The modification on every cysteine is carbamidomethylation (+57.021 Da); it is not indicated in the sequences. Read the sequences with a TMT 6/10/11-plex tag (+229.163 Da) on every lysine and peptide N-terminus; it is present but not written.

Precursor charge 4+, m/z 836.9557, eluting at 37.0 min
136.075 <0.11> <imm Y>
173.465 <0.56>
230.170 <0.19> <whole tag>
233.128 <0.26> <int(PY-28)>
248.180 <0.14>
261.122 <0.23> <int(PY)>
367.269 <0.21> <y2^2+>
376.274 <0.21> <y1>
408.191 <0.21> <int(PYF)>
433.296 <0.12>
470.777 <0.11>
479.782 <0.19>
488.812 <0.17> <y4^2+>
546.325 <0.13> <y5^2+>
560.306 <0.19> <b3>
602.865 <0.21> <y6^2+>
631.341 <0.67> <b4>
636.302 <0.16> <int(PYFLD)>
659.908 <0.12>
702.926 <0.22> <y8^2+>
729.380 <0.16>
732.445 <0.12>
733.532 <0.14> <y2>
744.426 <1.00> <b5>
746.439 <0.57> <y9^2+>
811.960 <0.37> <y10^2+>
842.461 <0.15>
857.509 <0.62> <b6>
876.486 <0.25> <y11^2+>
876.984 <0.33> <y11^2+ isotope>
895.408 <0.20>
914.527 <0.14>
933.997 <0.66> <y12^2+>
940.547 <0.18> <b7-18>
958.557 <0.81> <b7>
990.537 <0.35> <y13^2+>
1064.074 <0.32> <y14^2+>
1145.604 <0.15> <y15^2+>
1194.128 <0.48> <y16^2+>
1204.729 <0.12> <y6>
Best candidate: ACVALLTPYFLDEMSSILDQDKK - 99%
PTMs: only the fixed ones
Molecular formula: C142[13C]12H249N30[15N]3O44S2
Calculated monoisotopic mass: 3343.8016 Da
Matched intensity: 82%
Bond coverage: 18 of 22
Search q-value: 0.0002
Precursor neutral mass: 3343.794 Da

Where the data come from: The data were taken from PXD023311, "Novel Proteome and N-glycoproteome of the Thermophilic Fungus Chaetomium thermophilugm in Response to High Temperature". Derived from Thermochaetoides thermophila. Sample details: strain: CGMCC 3.17990; material: mycelium; medium: CCM medium; time: 3 days growth; temperature: 30, 50 and 55 °C mixed in one TMT set; fraction: 14. Proteolytic enzyme: trypsin. Spectra were acquired by HCD fragmentation; the instrument was Q Exactive Plus.